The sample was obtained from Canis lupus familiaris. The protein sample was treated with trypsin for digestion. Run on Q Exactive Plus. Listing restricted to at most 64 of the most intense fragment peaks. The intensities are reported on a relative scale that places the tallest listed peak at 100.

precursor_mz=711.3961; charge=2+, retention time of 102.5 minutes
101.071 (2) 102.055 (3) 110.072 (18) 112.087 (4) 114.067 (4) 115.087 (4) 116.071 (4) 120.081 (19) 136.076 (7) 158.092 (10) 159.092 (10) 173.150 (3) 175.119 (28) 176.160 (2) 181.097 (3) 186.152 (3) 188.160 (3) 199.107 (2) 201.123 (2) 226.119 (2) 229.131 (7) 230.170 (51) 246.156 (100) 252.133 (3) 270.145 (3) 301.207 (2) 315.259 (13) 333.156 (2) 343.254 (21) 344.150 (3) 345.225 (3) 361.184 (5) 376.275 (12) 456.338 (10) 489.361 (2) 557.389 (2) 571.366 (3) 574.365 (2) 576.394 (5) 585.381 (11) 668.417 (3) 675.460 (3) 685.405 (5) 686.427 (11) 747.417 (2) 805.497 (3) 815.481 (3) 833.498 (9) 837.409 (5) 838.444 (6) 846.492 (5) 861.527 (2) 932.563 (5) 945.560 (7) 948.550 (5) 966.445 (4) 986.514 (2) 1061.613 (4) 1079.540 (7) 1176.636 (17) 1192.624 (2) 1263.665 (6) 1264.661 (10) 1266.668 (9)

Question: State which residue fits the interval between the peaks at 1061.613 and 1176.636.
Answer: For a gap of 115.023, the match is aspartate (D), with residue mass 115.027.

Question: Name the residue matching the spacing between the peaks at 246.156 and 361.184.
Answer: Here the gap is 115.028, a match for aspartate (D) with its residue mass of 115.027.

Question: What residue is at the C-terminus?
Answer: Arginine [R].

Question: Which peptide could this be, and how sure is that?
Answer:
* [TMT6plex]-LLETFVEDAR | almost certain, 99%

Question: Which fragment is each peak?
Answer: y1+ at 175.119 | y2+ at 246.156 | y3+ at 361.184 | y7+ at 837.409 | y8+ at 966.445 | y9+ at 1079.540 | b1+ at 343.254 | b2+ at 456.338 | b3+ at 585.381 | b4+ at 686.427 | b5+ at 833.498 | b6+ at 932.563 | b7+ at 1061.613 | b8+ at 1176.636 | y1-NH3+ at 158.092 | y2-NH3+ at 229.131 | b4-H2O+ at 668.417 | b5-H2O+ at 815.481 | a1+ at 315.259 | a3+ at 557.389 | a5+ at 805.497 | Imm-E at 102.055 | Imm-R-NH3 at 112.087 | Imm-F at 120.081 | intact tag at 230.170

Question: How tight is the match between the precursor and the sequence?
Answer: By calculation the m/z is 711.3955, which means an error of +0.8 ppm.